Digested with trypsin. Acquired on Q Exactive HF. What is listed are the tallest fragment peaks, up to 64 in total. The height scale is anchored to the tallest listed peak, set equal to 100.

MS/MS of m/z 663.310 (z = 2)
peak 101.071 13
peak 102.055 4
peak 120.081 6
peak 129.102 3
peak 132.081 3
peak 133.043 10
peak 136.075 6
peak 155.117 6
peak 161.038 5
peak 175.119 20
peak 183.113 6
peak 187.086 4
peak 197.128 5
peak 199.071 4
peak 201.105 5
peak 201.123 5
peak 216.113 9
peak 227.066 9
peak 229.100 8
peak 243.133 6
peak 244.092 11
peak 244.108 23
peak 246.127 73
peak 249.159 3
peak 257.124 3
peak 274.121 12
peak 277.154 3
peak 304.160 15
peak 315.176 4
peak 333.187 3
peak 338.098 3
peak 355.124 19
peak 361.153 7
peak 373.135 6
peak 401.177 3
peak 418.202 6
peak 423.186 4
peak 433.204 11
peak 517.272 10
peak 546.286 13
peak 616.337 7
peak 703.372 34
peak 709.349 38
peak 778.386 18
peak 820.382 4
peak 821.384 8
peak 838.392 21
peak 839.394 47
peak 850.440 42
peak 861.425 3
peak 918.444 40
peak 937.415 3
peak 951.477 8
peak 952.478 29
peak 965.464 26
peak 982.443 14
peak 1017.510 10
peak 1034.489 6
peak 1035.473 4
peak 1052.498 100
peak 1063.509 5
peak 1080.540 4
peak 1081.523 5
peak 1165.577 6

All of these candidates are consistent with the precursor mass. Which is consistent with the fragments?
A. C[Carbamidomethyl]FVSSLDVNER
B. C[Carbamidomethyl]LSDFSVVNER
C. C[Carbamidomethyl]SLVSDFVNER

B
The number of matched b and y ions is 5 for A, 12 for B and 7 for C.

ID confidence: near certain
Fragment annotation: 175.119 is y1 +R | 304.160 is y2 +E | 418.202 is y3 +N | 517.272 is y4 +V | 616.337 is y5 +V | 703.372 is y6 +S | 850.440 is y7 +F | 965.464 is y8 +D | 1052.498 is y9 +S | 1165.577 is y10 +L | 274.121 is b2 +C[Carbamidomethyl]L | 361.153 is b3 +S | 401.177 is y3-NH3 | 1034.489 is y9-H2O | 1035.473 is y9-NH3 | 133.043 is a1 | 246.127 is a2 | 183.113 is LS-H2O internal | 201.123 is LS internal | 244.092 is NE internal | 102.055 is immonium E | 120.081 is immonium F